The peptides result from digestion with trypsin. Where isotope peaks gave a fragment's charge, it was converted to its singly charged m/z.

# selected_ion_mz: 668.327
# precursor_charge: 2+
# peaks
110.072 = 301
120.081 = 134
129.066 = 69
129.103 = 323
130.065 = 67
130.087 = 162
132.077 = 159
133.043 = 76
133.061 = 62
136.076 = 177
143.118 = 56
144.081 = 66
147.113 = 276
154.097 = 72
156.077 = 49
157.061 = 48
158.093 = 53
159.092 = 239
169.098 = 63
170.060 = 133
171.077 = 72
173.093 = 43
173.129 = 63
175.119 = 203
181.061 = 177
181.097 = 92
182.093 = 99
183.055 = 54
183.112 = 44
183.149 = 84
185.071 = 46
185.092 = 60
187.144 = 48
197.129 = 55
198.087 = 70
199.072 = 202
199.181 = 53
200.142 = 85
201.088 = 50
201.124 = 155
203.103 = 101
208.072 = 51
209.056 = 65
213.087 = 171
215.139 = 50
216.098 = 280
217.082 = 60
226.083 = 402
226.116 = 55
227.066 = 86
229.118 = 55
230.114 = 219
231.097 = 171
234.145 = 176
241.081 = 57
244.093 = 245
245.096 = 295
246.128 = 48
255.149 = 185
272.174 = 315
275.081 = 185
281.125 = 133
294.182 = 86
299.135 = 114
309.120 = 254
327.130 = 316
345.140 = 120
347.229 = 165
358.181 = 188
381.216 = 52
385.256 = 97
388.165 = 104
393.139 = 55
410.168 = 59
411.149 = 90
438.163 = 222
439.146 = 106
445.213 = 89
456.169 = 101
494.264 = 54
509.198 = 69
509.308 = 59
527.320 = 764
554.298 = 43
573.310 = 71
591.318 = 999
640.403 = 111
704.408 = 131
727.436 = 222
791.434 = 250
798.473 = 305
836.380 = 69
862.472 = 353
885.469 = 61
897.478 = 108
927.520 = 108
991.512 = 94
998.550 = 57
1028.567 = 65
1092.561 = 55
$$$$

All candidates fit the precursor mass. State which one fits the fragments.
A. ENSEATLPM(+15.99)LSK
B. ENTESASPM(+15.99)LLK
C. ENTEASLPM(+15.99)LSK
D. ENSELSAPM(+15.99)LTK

C, i.e. ENTEASLPM(+15.99)LSK.

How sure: 0.99
Fragment assignments: 147.113 is y1 | 234.145 is y2 | 347.229 is y3 | 494.264 is y4 | 591.318 is y5 | 704.408 is y6 | 791.434 is y7 | 862.472 is y8 | 991.512 is y9 | 1092.561 is y10 | 244.093 is b2 | 345.140 is b3 | 129.103 is y1-H2O | 130.087 is y1-NH3 | 527.320 is y5-CH4SO | 573.310 is y5-H2O | 640.403 is y6-CH4SO | 727.436 is y7-CH4SO | 798.473 is y8-CH4SO | 927.520 is y9-CH4SO | 1028.567 is y10-CH4SO | 226.083 is b2-H2O | 227.066 is b2-NH3 | 327.130 is b3-H2O | 456.169 is b4-H2O | 216.098 is a2 | 358.181 is internal LPM(+15.99) | 445.213 is internal SLPM(+15.99)